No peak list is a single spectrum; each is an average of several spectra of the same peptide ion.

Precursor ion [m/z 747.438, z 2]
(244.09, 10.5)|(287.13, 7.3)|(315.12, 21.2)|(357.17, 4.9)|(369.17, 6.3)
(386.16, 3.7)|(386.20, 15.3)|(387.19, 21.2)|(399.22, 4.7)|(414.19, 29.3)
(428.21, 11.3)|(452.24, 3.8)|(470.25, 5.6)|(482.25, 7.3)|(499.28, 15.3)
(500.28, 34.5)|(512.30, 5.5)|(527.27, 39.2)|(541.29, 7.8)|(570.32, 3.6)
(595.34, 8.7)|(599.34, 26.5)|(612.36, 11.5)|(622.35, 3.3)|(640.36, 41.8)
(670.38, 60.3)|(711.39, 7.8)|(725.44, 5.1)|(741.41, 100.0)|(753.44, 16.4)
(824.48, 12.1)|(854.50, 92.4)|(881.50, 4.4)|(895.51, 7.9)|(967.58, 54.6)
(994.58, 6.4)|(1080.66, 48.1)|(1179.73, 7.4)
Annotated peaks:
244.09,b(3)
287.13,a(4)
315.12,b(4)
357.17,ADAV internal
386.20,a(5)
387.19,y(3)
399.22,DAVL internal
414.19,b(5)
499.28,a(6)
500.28,y(4)
527.27,b(6)
599.34,y(5)
612.36,a(7)
622.35,b(7)-H2O
640.36,b(7)
670.38,y(6)
725.44,a(8)
741.41,y(7)
753.44,b(8)
824.48,b(9)
854.50,y(8)
895.51,b(10)
967.58,y(9)
994.58,b(11)
1080.66,y(10)
1179.73,y(11)
Likeliest peptide: GADAVLLIAAVLPDR
Confidence in the match: almost certain
Modified residues: none
Share of listed intensity explained: 90%
Residues whose order the peaks leave open: G1-D3, P13-R15

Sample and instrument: This one is from Zea mays. Frag. method: CID.